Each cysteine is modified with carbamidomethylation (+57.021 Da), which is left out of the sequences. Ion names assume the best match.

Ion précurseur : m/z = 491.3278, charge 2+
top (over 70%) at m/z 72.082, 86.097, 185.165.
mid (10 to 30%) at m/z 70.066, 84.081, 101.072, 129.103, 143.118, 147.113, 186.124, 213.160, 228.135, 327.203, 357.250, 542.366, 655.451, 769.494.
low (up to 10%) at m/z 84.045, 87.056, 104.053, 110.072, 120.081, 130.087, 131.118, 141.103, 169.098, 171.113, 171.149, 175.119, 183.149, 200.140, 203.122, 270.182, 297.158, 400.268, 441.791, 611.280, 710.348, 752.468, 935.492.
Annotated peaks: 72.082 Imm-V | 86.097 Imm-L/I | 185.165 a2 | 70.066 Imm-P | 357.250 y3 | 769.494 y7 | 129.103 y1-H2O | 213.160 b2 | 186.124 int. GK | 228.135 int. IN | 147.113 y1 | 327.203 b3 | 143.118 int. LG-CO | 542.366 y5 | 655.451 y6 | 84.081 Imm-K-NH3 | 200.140 int. IN-CO | 171.113 int. LG | 87.056 Imm-N | 752.468 y7-NH3 | 130.087 y1-NH3 | 441.791 y8^2
Best match: VINLGKPLK, very strong
Formula: C46H84N12O11
Calculated monoisotopic mass: 980.6383 Da
Error: +2.8 ppm
Share of listed intensity explained: 84%
Bond coverage: 6 of 8
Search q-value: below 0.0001
Precursor neutral mass: 980.641 Da

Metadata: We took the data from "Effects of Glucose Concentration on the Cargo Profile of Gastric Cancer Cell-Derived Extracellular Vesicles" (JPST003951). Derived from Mus musculus. Sample details: strain: GAN-KP gastric cancer cells; material: extracellular vesicles from conditioned medium. Enzyme used for proteolysis: trypsin. The instrument in this experiment was Q Exactive.